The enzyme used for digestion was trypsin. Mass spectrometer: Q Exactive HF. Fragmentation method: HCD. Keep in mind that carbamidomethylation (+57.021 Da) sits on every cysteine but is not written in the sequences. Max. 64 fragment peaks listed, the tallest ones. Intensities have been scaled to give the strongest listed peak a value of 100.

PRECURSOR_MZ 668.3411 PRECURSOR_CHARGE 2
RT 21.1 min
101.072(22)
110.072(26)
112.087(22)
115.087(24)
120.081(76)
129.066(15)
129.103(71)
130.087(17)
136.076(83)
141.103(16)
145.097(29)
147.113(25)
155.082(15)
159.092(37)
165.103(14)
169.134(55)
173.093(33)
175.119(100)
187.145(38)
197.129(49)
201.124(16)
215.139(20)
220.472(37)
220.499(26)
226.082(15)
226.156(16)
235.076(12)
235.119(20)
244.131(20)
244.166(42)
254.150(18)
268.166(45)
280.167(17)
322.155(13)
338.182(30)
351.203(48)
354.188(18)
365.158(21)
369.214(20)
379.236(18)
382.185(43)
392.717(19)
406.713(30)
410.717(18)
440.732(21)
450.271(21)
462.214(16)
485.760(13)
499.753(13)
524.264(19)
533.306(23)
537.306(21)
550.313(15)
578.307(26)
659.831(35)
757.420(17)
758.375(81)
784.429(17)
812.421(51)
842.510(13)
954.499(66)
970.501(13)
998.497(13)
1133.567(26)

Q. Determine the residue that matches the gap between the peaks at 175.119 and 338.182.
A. The observed gap, 163.063, agrees with the residue mass of tyrosine (Y), 163.063.

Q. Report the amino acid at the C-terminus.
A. Arginine, symbol R.

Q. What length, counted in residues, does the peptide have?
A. Number of residues: 10.

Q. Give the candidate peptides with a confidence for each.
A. [Gln->pyro-Glu]-QNRPVPHWYR (prob. 99%)

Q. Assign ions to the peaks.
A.
m/z 101.07: immonium Q
m/z 110.07: immonium H
m/z 112.09: immonium R-NH3
m/z 136.08: immonium Y
m/z 159.09: immonium W
m/z 175.12: y1
m/z 226.08: b2
m/z 338.18: y2
m/z 354.19: a3
m/z 365.16: b3-NH3
m/z 382.19: b3
m/z 406.71: b7++
m/z 462.21: b4-NH3
m/z 499.75: b8++
m/z 524.26: y3
m/z 550.31: a5
m/z 578.31: b5
m/z 659.83: parent-NH3++
m/z 758.38: y5
m/z 784.43: a7
m/z 812.42: b7
m/z 954.50: y7
m/z 970.50: a8
m/z 998.50: b8